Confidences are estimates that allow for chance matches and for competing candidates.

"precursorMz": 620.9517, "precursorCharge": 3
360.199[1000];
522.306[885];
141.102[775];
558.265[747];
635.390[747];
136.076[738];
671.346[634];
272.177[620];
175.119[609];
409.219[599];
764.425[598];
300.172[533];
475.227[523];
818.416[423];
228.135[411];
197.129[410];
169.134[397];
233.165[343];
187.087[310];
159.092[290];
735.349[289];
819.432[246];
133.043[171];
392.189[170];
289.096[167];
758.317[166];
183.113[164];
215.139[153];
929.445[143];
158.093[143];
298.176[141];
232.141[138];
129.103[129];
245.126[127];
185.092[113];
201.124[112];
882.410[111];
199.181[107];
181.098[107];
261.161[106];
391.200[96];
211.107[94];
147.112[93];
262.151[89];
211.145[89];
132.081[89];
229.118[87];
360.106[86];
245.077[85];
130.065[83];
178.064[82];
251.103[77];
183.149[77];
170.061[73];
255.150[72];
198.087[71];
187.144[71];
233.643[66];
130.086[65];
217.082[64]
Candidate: LWLDYC(+57.02)QFLM(+15.99)DQGR [secure, 99%]
Error: -0.1 ppm; Cleavages seen: 7 of 13; Taxon: Homo sapiens; Precursor neutral mass: 1859.833 Da; Order not fixed by the main ion series: L1-W2, L3-Q7, L9-M10
Annotated peaks:
175.119 y1
232.141 y2
360.199 y3
475.227 y4
735.349 y6
882.410 y7
300.172 b2
158.093 y1-NH3
558.265 y5-CH4SO
671.346 y6-CH4SO
818.416 y7-CH4SO
272.177 a2
133.043 imm C(cam)
136.076 imm Y
159.092 imm W

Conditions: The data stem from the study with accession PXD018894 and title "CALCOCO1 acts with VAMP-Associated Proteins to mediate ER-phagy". The material is from Homo sapiens. Sample conditions: strain: Flp-In T-REx HEK293; material: cell lysate; genotype: stable expression of EGFP-CALCOCO1; treatment: bait: EGFP-CALCOCO1; extract: GFP immunoprecipitate. The digesting enzyme was trypsin. For these measurements the instrument was Q Exactive and fragmentation was done by HCD.